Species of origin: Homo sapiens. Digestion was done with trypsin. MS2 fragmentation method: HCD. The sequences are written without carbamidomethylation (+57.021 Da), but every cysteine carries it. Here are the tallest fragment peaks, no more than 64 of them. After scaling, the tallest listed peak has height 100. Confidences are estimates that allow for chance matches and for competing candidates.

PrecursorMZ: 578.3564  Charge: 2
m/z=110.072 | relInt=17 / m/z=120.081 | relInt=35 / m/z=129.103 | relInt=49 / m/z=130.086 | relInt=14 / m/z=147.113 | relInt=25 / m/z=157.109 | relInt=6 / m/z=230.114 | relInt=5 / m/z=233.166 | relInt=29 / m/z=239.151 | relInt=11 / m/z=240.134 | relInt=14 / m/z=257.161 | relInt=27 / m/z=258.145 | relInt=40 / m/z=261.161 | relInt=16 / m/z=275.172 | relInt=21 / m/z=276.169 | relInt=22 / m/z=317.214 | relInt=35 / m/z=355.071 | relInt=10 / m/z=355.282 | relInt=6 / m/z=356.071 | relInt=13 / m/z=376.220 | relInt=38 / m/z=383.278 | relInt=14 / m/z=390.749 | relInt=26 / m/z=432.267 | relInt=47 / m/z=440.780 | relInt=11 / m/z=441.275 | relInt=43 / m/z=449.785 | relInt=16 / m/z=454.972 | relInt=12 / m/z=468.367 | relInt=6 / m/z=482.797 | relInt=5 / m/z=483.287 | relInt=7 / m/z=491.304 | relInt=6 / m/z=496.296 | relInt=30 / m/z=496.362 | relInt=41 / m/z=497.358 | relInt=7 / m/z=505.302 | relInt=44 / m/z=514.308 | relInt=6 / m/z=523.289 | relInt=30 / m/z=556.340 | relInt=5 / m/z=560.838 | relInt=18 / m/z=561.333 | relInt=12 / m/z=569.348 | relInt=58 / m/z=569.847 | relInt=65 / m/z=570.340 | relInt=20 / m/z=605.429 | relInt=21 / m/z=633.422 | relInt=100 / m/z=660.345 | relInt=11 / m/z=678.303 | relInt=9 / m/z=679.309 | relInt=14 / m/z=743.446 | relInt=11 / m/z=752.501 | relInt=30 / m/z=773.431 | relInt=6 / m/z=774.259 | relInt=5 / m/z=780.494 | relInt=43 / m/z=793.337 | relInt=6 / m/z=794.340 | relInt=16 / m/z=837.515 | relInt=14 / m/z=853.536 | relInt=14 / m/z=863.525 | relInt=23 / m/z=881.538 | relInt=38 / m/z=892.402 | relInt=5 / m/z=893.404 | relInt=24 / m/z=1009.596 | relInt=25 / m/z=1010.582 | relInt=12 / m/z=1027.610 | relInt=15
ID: RLILHFTQK
Probability: 99%
Elemental formula: C54H90N16O12 | Mass error: +5.0 ppm | Share of listed intensity explained: 70% | Backbone bonds with an ion: 6 of 8 | Taxon: Homo sapiens | Precursor neutral mass: 1154.698 Da | Stretches of unproven order: R1-I3
Annotated peaks: 110.072 imm(H), 120.081 imm(F), 129.103 y1-H2O+, 130.086 y1-NH3+, 147.113 y1+, 230.114 internal TQ, 257.161 y2-H2O+, 258.145 y2-NH3+, 275.172 y2+, 317.214 b5++, 355.282 a3+, 376.220 y3+, 383.278 b3+, 390.749 b6++, 432.267 b7-H2O++, 441.275 b7++, 468.367 a4+, 491.304 y8-H2O++, 496.296 b8-H2O++, 496.362 b4+, 505.302 b8++, 523.289 y4+, 569.348 p-H2O++, 569.847 p-NH3++, 605.429 a5+, 633.422 b5+, 660.345 y5+, 773.431 y6+, 780.494 b6+, 863.525 b7-H2O+, 881.538 b7+, 1009.596 b8+